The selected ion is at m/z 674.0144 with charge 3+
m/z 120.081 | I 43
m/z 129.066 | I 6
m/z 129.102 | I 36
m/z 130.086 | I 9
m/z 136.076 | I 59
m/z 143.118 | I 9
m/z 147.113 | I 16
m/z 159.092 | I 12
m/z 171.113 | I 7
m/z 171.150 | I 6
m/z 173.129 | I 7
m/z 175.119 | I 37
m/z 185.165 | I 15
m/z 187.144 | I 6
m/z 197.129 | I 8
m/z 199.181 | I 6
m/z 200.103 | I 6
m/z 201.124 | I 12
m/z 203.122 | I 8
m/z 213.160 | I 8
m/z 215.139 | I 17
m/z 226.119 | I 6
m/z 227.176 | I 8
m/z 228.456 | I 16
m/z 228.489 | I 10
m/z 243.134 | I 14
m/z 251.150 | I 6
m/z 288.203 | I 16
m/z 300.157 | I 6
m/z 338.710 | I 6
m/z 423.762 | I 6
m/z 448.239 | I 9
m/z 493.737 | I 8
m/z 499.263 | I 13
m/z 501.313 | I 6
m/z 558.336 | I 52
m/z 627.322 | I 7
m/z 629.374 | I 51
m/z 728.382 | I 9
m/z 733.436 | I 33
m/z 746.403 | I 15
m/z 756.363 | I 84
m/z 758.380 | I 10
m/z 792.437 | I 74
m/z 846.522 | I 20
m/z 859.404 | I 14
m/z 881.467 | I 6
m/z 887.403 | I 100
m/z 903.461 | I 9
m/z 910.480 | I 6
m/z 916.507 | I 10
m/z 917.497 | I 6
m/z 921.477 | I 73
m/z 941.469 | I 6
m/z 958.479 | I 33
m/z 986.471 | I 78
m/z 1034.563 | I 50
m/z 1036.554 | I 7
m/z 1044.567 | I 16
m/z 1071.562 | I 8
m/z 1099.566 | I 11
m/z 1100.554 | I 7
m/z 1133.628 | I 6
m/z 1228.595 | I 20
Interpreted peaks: 887.403 b8+; 756.363 b7+; 986.471 b9+; 792.437 y7+; 921.477 y8+; 136.076 Imm-Y; 558.336 y5+; 629.374 y6+; 1034.563 y9+; 175.119 y1+; 958.479 a9+; 1228.595 b11+; 215.139 int IE-CO; 288.203 y2+; 185.165 int VI-CO; 859.404 a8+; 243.134 int IE; 499.263 b4+; 1099.566 b10+; 903.461 y8-H2O+; 493.737 b9++; 213.160 int VI; 1071.562 a10+; 627.322 b6+; 1133.628 y10+; 501.313 y4+; 129.066 int AG; 300.157 int IDA
Candidate peptides:
  RNIDAGEMVIEYAGNVIR [0.99]
Molecular formula: C86H142N26O28S
Theoretical neutral mass: 2019.0208 Da
Mass error: +0.3 ppm
Taxon: Homo sapiens
Neutral mass: 2019.021 Da
Stretches of unproven order: R1-D4, A5-G6, N15-V16

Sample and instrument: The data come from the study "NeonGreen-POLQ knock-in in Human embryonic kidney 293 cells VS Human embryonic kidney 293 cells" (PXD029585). The material is from Homo sapiens. enzyme=trypsin. Fragmentation by HCD; spectra measured on Orbitrap Exploris 480.